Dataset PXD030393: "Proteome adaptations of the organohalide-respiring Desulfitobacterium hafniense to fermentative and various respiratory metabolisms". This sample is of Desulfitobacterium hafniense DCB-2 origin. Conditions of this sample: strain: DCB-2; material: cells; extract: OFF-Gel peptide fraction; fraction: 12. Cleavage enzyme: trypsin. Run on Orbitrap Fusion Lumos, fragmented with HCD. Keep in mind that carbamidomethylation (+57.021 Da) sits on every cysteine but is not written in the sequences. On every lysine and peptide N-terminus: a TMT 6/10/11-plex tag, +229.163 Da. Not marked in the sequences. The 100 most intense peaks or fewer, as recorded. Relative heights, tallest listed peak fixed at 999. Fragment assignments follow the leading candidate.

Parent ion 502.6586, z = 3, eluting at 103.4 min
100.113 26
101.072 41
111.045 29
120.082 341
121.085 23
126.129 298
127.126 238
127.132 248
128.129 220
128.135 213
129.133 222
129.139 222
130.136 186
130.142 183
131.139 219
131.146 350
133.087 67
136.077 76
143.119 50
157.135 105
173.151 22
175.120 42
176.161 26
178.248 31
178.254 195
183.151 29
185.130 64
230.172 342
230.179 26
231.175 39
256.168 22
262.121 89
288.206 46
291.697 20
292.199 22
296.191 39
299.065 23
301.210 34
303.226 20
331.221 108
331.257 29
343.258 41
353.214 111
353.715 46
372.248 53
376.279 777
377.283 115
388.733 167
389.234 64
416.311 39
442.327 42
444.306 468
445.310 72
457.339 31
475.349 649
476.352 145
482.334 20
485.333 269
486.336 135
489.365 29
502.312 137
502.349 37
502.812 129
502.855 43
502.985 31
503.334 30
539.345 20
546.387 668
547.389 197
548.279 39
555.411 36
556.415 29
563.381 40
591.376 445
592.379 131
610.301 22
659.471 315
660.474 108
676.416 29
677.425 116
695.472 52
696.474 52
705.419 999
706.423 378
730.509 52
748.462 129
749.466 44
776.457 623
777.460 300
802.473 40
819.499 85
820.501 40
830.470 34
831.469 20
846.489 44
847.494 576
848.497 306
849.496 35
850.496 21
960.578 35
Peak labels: 376.279 y1 +K | 475.349 y2 +V | 546.387 y3 +A | 659.471 y4 +L | 730.509 y5 +A | 331.221 b1 +T | 444.306 b2 +L | 591.376 b3 +F | 705.419 b4 +N | 776.457 b5 +A | 847.494 b6 +A | 960.578 b7 +L | 457.339 y2-H2O | 830.470 b6-NH3 | 303.226 a1 | 416.311 a2 | 563.381 a3 | 677.425 a4 | 748.462 a5 | 819.499 a6 | 157.135 int AL-CO | 185.130 int AL | 256.168 int AAL | 262.121 int FN | 120.082 immonium F | 230.172 tag ion | 126.129 reporter | 127.126 reporter | 127.132 reporter | 128.129 reporter | 128.135 reporter | 129.133 reporter | 129.139 reporter | 130.136 reporter | 130.142 reporter | 131.139 reporter | 131.146 reporter | 121.085 immonium F isotope | 231.175 tag ion isotope | 377.283 y1 isotope | 445.310 b2 isotope | 476.352 y2 isotope | 547.389 y3 isotope | 592.379 b3 isotope | 660.474 y4 isotope | 706.423 b4 isotope | 749.466 a5 isotope | 777.460 b5 isotope | 820.501 a6 isotope | 831.469 b6-NH3 isotope | 848.497 b6 isotope | 849.496 b6 2nd isotope | 850.496 b6 3rd isotope
Candidate sequences:
#1 TLFNAALAVK (0.99)
Calculated mass: 1504.9383 Da
Mass error: +10.4 ppm
Intensity explained: 82%
Backbone bonds with an ion: 9 of 9
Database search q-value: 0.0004
Neutral mass: 1504.954 Da